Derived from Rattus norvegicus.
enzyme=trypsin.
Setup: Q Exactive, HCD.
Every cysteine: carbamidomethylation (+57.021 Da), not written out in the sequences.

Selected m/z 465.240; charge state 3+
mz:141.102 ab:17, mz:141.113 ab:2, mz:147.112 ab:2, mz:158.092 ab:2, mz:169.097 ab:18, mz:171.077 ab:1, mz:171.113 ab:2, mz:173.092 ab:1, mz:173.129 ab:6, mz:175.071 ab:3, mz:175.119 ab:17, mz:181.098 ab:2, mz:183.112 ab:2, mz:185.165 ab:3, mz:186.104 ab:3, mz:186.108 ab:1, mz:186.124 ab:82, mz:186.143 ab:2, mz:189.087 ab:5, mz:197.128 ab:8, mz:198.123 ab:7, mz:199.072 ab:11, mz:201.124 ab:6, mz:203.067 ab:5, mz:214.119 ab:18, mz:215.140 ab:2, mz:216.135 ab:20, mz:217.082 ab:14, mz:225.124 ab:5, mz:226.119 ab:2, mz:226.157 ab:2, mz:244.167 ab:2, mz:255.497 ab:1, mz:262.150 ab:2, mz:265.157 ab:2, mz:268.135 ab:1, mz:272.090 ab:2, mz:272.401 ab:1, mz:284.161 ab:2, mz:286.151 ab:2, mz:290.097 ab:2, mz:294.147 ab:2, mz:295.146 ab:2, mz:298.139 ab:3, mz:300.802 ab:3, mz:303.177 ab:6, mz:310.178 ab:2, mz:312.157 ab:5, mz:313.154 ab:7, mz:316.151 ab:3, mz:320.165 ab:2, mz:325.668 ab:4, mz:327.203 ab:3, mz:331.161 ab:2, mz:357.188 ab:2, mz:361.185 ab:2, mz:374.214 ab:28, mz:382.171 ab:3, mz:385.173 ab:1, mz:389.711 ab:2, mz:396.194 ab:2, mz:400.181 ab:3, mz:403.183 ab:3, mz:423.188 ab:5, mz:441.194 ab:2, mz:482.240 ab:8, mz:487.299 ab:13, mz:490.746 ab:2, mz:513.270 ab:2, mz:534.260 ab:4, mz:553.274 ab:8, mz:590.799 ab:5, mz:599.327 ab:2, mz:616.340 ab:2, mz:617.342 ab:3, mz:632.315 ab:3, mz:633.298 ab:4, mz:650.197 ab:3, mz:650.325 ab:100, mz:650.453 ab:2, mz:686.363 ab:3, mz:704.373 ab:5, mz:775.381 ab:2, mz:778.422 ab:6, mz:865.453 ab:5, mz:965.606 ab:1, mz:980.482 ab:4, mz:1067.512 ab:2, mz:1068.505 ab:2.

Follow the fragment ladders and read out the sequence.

The 3+ precursor at m/z 465.240 corresponds to a neutral mass of 1392.698 Da.

y-ion ladder, read starting at the C-terminus, from H2O plus a proton (19.018):
y1 175.119: +156.101 = R
y2 262.150: +87.031 = S
y4 482.240: +220.090 = possibly G + Y
y5 553.274: +71.034 = A
y6 650.325: +97.051 = P
y7 778.422: +128.097 = K
y8 865.453: +87.031 = S
y9 980.482: +115.029 = D
y10 1067.512: +87.030 = S
Subtracting the last y ion from MH+: 326.19 = unidentified residues

Beginning at a proton (1.007), read the b ions from the N-terminus:
b2 214.119: +213.112 = possibly G + R, or N + V
b3 327.203: +113.084 = L/I

Sequence with mass gaps: <213.112>LSDSKPA<220.090>SR. Leu and Ile weigh the same, so both are written L.

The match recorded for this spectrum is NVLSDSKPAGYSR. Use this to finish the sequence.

213.112: NV, 213.111 by calculation
220.090: GY, 220.085 by calculation
The whole peptide comes to 1392.700 Da, against 1392.698 measured.

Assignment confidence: 0.99
Matched peaks: y1+ (175.12) | y2+ (262.15) | y4+ (482.24) | y5+ (553.27) | y6+ (650.33) | y6++ (325.67) | y7+ (778.42) | y7++ (389.71) | y8+ (865.45) | y9+ (980.48) | y9++ (490.75) | y10+ (1067.51) | y10++ (534.26) | y11++ (590.80) | b2+ (214.12) | b3+ (327.20) | y1-NH3+ (158.09) | y5-H2O++ (268.14) | y6-H2O+ (632.32) | y6-NH3+ (633.30) | b3-NH3+ (310.18) | a2+ (186.12) | int PA-CO (141.10) | int PA (169.10) | int LS-CO (173.13) | int SD-CO (175.07) | int LS-H2O (183.11) | int SK-H2O (198.12) | int LS (201.12) | int SD (203.07) | int SK (216.14) | int PAG (226.12) | int KP (226.16) | int SDS-H2O (272.09) | int SDS (290.10) | int LSD-H2O (298.14) | int DSK-H2O (313.15) | int LSD (316.15) | int DSK (331.16) | int LSDS (403.18)